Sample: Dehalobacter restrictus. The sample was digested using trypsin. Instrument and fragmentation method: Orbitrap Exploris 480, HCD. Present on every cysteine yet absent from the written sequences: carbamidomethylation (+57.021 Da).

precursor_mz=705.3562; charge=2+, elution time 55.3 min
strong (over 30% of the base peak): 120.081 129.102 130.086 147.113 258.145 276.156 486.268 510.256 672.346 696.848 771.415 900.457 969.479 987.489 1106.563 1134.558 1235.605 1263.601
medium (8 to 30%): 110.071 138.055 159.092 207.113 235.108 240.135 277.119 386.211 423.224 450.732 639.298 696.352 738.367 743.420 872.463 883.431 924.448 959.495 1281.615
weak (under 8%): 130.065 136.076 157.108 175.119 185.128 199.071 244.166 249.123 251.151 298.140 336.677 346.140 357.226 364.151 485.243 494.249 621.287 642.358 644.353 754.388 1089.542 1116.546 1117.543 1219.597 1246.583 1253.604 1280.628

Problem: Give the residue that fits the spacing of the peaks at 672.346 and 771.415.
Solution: The gap is 99.069, which matches valine (V), residue mass 99.068.

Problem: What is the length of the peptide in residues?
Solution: It contains 11 residues.

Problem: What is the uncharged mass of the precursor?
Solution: By the relation M = (m/z − 1.00728) × 2, M is 1408.698 Da.

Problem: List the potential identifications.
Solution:
- RTVEWVESFEK	99%

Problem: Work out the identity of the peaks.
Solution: 120.081 -> Imm-F, 129.102 -> y_1-18, 130.086 -> y_1-17, 147.113 -> y_1, 159.092 -> Imm-W, 207.113 -> internal SF-28, 235.108 -> internal SF, 249.123 -> internal FE-28, 258.145 -> y_2-18, 276.156 -> y_2, 277.119 -> internal FE, 336.677 -> b_5(2+), 346.140 -> internal ESF-18, 357.226 -> b_3, 364.151 -> internal ESF, 386.211 -> b_6(2+), 423.224 -> y_3, 450.732 -> b_7(2+), 485.243 -> b_8-18(2+), 486.268 -> b_4, 494.249 -> b_8(2+), 510.256 -> y_4, 621.287 -> y_5-18, 639.298 -> y_5, 644.353 -> a_5, 672.346 -> b_5, 696.352 -> precursor-18(2+), 696.848 -> precursor-17(2+), 738.367 -> y_6, 743.420 -> a_6, 754.388 -> b_6-17, 771.415 -> b_6, 872.463 -> a_7, 883.431 -> b_7-17, 900.457 -> b_7, 924.448 -> y_7, 959.495 -> a_8, 969.479 -> b_8-18, 987.489 -> b_8, 1106.563 -> a_9, 1116.546 -> b_9-18, 1117.543 -> b_9-18+i, 1134.558 -> b_9, 1235.605 -> y_10-18, 1246.583 -> b_10-17, 1253.604 -> y_10, 1263.601 -> b_10

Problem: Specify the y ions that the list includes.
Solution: y1, y2, y3, y4, y5, y6, y7 and y10.

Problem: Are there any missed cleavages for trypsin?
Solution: Uncut after R1; total 1.

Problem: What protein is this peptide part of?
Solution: N5-carboxyaminoimidazole ribonucleotide mutase (purE, A0A857DFQ2), residues 44 to 54.

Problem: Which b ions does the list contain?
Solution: b3, b4, b5, b6, b7, b8, b9 and b10.